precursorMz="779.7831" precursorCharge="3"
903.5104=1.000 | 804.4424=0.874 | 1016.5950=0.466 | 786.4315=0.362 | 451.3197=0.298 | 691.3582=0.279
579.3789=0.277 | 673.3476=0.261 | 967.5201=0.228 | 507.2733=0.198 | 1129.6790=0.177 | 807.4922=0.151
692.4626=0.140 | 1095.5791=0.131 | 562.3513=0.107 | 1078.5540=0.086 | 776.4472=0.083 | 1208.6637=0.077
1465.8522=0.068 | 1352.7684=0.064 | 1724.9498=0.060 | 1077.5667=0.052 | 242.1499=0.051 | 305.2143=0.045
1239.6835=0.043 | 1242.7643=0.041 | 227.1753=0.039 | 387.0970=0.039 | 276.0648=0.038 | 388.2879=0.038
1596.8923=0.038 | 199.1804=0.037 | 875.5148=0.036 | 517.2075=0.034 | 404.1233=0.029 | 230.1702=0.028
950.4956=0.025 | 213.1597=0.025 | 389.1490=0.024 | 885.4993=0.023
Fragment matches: y1 = 451.3197; y2 = 579.3789; y3 = 692.4626; y4 = 807.4922; y5 = 967.5201; y6 = 1095.5791; y7 = 1208.6637; b2 = 507.2733; b4 = 691.3582; b5 = 804.4424; b6 = 903.5104; b7 = 1016.5950; b8 = 1129.6790; b9 = 1242.7643; y2-NH3 = 562.3513; y5-NH3 = 950.4956; y6-H2O = 1077.5667; y6-NH3 = 1078.5540; b4-H2O = 673.3476; b5-H2O = 786.4315; b6-H2O = 885.4993; a5 = 776.4472; a6 = 875.5148; internal-LL-CO = 199.1804; internal-IV = 213.1597; internal-LL = 227.1753; internal-LQ = 242.1499; internal-C(cam)D = 276.0648; internal-C(cam)DI = 389.1490; internal-QC(cam)D = 404.1233; internal-LQC(cam)D = 517.2075; intact tag = 305.2143
Best match: (tmtpro)-SDPSIVLLLQC(cam)DIQK(tmtpro)
Confidence in the match: 99%
Theoretical neutral mass: 2336.3271 Da; Backbone bonds with an ion: 12 of 14; Protein match: Visinin-like protein 1 (Vsnl1, P62762); Location: 177-191; Measured neutral mass: 2336.327 Da

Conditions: Taxonomy: Rattus norvegicus. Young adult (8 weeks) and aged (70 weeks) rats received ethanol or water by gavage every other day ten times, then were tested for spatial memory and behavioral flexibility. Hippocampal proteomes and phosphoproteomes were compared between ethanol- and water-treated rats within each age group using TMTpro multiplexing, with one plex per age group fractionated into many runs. Sample details: material: hippocampus; time: aged (70 weeks old at start); tmt mix: ethanol gavage and water gavage rats; fraction: 9. Proteolytic enzyme: trypsin. Instrument used: Q Exactive HF.